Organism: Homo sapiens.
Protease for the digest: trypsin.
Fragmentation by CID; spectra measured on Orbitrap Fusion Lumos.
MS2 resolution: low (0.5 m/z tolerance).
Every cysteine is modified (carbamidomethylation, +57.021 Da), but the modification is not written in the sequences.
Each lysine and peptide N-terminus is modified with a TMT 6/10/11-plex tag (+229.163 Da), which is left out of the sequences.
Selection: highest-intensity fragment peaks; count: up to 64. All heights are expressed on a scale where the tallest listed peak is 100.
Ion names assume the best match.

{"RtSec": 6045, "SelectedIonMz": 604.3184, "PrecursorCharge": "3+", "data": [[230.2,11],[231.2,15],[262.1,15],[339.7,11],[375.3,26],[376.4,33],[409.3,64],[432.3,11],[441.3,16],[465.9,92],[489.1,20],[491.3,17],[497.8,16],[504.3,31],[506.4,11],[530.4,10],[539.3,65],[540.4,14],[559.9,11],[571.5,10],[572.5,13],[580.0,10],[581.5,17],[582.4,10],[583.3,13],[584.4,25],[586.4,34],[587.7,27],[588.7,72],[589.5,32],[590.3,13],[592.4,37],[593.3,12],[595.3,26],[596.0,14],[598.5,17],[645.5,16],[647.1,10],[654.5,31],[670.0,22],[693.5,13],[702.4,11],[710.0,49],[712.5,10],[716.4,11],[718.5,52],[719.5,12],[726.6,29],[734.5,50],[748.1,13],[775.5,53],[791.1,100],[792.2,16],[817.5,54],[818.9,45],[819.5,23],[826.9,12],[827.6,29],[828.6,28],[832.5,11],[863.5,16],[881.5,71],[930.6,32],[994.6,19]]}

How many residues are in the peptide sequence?
Number of residues: 14.

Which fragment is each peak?
m/z 465.9: b7^2
m/z 881.5: y7
m/z 539.3: b8^2
m/z 817.5: b6
m/z 775.5: b12^2
m/z 718.5: b5
m/z 734.5: y6
m/z 710.0: b11-H2O^2
m/z 818.9: b13^2
m/z 930.6: b7
m/z 654.5: b10^2
m/z 504.3: y4
m/z 375.3: y3
m/z 994.6: y8
m/z 598.5: precursor-H2O^3
m/z 441.3: y7^2
m/z 497.8: y8^2
m/z 262.1: y2
m/z 748.1: y13^2
m/z 716.4: y6-H2O
m/z 530.4: b8-H2O^2

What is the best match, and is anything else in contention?
1. SGESQVLFETEISR (0.99)

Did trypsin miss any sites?
No missed cleavages.